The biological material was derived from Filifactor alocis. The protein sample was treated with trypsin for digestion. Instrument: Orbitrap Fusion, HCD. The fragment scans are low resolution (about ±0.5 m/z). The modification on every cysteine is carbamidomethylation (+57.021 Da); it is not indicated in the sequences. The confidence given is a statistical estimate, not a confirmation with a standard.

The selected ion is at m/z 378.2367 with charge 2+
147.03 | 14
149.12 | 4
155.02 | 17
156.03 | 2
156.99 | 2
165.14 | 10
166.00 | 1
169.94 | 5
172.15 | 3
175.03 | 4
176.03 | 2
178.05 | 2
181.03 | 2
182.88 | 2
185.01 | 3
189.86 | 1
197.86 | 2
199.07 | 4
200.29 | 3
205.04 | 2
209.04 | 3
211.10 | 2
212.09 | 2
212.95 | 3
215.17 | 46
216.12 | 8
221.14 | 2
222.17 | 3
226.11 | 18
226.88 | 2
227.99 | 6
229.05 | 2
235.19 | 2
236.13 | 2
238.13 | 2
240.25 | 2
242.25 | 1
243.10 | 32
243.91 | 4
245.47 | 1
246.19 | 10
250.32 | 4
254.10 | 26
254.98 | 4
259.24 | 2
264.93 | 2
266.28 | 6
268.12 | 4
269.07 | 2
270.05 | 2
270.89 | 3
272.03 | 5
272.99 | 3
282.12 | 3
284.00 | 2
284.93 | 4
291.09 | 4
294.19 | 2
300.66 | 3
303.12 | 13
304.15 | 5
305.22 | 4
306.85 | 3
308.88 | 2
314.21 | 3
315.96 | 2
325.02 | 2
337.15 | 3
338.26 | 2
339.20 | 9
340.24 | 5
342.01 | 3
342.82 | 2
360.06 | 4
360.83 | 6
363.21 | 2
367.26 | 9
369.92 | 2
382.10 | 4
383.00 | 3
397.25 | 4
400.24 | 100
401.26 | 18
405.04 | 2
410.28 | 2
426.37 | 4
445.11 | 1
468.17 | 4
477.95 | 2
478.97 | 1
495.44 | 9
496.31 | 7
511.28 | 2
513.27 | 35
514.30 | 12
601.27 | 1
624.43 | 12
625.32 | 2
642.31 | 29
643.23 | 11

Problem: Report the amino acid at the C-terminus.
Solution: K, that is, lysine.

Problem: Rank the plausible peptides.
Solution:
- IELPGVK (99%)

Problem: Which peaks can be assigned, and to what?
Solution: 147.03: y1, 215.17: a2, 243.10: b2, 246.19: y2, 303.12: y3, 400.24: y4, 401.26: y4+i, 513.27: y5, 514.30: y5+i, 642.31: y6, 643.23: y6+i

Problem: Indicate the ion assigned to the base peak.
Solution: The peak at m/z 400.24 belongs to y4, i.e. the last 4 residues (PGVK), charge 1+.